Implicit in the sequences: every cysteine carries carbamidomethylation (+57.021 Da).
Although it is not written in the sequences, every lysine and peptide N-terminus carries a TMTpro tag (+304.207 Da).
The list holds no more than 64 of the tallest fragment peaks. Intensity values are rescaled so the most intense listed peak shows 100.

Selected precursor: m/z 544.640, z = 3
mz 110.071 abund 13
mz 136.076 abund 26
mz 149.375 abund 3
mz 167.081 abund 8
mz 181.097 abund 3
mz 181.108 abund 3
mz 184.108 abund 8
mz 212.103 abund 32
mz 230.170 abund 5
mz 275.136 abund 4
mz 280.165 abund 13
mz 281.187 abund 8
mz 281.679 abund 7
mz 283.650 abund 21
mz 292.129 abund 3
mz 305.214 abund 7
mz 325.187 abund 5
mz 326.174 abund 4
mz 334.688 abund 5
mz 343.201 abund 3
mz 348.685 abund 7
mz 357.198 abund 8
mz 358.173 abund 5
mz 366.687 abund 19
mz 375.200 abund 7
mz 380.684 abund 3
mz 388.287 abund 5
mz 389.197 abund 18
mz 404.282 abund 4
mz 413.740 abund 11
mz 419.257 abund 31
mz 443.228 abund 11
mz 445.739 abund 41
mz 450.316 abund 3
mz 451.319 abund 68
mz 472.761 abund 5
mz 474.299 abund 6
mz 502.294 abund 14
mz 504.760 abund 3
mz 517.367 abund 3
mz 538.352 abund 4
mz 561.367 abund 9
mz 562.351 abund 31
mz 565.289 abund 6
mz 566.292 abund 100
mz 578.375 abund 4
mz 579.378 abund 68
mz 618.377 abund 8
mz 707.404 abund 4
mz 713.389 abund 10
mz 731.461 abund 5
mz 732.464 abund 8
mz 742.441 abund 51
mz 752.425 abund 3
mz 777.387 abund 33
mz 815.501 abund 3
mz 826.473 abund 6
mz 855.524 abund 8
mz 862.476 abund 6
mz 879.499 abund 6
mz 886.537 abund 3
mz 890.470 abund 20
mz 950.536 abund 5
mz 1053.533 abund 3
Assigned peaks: immonium Y at 136.076 | int(PN-CO) at 184.108 | int(PN) at 212.103 | y2-NH3++ at 281.679 | int(YQ) at 292.129 | tag ion at 305.214 | int(PNL) at 325.187 | b1+ at 419.257 | y1+ at 451.319 | b2-CH4SO+ at 502.294 | y2-H2O+ at 561.367 | y2-NH3+ at 562.351 | b2+ at 566.292 | y2+ at 579.378 | b4-CH4SO+ at 713.389 | y3+ at 742.441 | b4+ at 777.387 | b5-CH4SO+ at 826.473 | y4+ at 855.524 | a5+ at 862.476 | b5+ at 890.470 | b6+ at 1053.533
Peptide: NM[Oxidation]PNLYQK (near certain)
Mods: oxidation on M2; Molecular formula: C60[13C]14H120N14[15N]4O20S; Backbone bonds with an ion: 6 of 7; Taxon: Homo sapiens; Observed mass: 1630.898 Da; Peptide ends: one end was not made by the enzyme; Order not fixed by the main ion series: P3-N4

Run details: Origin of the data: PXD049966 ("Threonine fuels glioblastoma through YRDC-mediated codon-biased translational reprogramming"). Taxon: Homo sapiens. Sample details: strain: GSC456; material: glioblastoma stem cells; health: glioblastoma; fraction: 04. Proteins were cut into peptides with trypsin. Run on Orbitrap Fusion Lumos, fragmented with HCD.